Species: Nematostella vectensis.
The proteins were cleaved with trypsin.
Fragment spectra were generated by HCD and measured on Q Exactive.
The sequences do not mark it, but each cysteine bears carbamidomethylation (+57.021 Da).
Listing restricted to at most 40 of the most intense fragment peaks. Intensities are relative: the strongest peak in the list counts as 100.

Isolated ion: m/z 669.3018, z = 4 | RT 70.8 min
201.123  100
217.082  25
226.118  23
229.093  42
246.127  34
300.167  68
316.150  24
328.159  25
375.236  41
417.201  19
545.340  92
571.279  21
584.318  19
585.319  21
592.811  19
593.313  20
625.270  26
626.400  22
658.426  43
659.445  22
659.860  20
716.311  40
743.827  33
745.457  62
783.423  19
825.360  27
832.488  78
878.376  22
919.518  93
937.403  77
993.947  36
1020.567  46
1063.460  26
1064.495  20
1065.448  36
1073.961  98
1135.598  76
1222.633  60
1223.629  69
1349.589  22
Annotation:
ion	m/z
y4	571.279
y6 +FC	878.376
y8 +GQ	1063.460
y11 +NTA	1349.589
y12++ +H	743.827
y15++ +NCL	937.403
y15+++	625.270
y16++ +I	993.947
y17++ +C	1073.961
y17+++	716.311
y22+++	825.360
b2 +TV	201.123
y17-NH3++	1065.448
internal GGGG	229.093
Suggested sequence: TVGGGGVCINCLHNTAGQFCHVCR
Confidence in the match: 90%
Chemical formula: C108H172N38O34S4 | Precursor mass error: -0.0 ppm | Share of listed intensity explained: 36% | Order taken from the database: T1-V2, G3-V7, N10-L12, N14-A16, G17-Q18, F19-C20, H21-R24